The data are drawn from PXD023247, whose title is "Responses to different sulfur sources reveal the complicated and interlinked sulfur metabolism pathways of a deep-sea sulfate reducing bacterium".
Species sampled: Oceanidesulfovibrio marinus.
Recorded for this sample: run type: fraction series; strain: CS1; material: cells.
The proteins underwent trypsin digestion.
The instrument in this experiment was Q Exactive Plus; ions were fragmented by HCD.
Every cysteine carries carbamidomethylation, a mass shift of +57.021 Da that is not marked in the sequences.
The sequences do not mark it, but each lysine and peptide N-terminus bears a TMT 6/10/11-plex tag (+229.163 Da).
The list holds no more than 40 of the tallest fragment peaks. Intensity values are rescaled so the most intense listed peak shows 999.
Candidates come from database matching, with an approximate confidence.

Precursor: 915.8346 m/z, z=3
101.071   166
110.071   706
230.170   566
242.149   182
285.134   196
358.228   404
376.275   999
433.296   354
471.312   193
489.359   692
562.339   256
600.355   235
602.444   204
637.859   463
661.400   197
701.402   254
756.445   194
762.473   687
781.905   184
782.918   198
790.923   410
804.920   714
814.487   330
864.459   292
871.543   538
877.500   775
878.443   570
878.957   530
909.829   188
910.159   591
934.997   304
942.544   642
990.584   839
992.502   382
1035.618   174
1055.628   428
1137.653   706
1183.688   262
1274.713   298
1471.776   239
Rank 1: QIETLQIQCQHFIDCILK
Posterior probability: 99%
Competing matches: nothing close
Modifications: only the fixed ones
Molecular formula: C116[13C]8H203N29[15N]2O34S2
Mass error: +2.2 ppm
Backbone bonds with an ion: 16 of 17
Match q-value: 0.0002
Measured neutral mass: 2744.482 Da
Stretches of unproven order: C9-Q10
Identified fragments: 101.071: Q immonium | 110.071: H immonium | 230.170: whole tag | 242.149: internal LQ | 285.134: internal HF | 358.228: b1 | 376.275: y1 | 471.312: b2 | 489.359: y2 | 600.355: b3 | 602.444: y3 | 637.859: y8^2 | 701.402: b4 | 762.473: y4 | 781.905: y10^2 | 804.920: b11^2 | 814.487: b5 | 877.500: y5 | 909.829: p-H2O^3 | 910.159: p-NH3^3 | 934.997: b13^2 | 942.544: b6 | 990.584: y6 | 992.502: b14^2 | 1055.628: b7 | 1137.653: y7 | 1183.688: b8 | 1274.713: y8 | 1471.776: b10